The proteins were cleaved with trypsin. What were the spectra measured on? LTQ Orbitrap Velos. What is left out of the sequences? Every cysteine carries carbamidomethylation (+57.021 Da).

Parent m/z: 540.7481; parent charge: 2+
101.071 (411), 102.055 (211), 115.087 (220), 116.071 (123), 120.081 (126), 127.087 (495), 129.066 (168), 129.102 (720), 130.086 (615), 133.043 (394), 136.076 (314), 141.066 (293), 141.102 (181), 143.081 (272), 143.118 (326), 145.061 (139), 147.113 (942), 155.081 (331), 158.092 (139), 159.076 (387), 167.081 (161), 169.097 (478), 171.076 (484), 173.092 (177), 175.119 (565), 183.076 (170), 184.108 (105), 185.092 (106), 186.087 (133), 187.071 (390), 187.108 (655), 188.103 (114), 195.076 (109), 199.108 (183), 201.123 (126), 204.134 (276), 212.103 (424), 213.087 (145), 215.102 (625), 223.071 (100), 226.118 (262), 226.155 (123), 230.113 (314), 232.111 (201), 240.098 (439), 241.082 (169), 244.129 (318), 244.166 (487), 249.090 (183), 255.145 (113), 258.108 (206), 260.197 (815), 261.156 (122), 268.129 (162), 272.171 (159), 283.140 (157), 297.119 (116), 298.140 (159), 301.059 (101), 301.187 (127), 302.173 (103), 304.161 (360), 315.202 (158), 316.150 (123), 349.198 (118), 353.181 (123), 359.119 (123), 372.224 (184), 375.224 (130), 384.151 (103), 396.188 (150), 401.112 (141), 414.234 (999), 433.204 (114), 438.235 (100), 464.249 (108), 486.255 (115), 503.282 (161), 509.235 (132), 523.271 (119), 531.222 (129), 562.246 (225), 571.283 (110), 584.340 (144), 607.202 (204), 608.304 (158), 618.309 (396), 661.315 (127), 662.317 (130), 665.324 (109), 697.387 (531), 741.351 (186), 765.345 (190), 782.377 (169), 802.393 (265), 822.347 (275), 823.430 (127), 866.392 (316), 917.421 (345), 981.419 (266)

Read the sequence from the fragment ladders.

The precursor sits at m/z 540.7481 with charge 2+, so the neutral mass is 1079.482 Da.

y series read C-terminus first; origin at water plus a proton (19.018):
y1 147.113: +128.095 = K
y2 260.197: +113.084 = L/I
y3 375.224: +115.027 = D
y4 503.282: +128.058 = Q
y5 618.309: +115.027 = D
y6 765.345: +147.036 = M(+15.99)
y7 866.392: +101.047 = T
y8 981.419: +115.027 = D
Spacing between the final y ion and MH+: 99.07 = V

Beginning at a proton (1.007), read the b ions from the N-terminus:
b2 215.102: +214.095 = a gap, perhaps D + V
b3 316.150: +101.048 = T

Record: peptide VDTM[Oxidation]DQDIK, matched; mass 1079.480 Da, calculated. These steps cannot tell L from I.

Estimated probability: 99%
Peak annotations: {"Imm-Q": 101.07, "y1-H2O": 129.10, "y1-NH3": 130.09, "y1": 147.11, "a2": 187.11, "b2": 215.10, "y2": 260.20, "b3-H2O": 298.14, "b3": 316.15, "int DQD": 359.12, "y3": 375.22, "y4-NH3": 486.26, "y4": 503.28, "y5": 618.31, "y6": 765.35, "y7-CH4SO": 802.39, "y7": 866.39, "y8-CH4SO": 917.42, "y8": 981.42}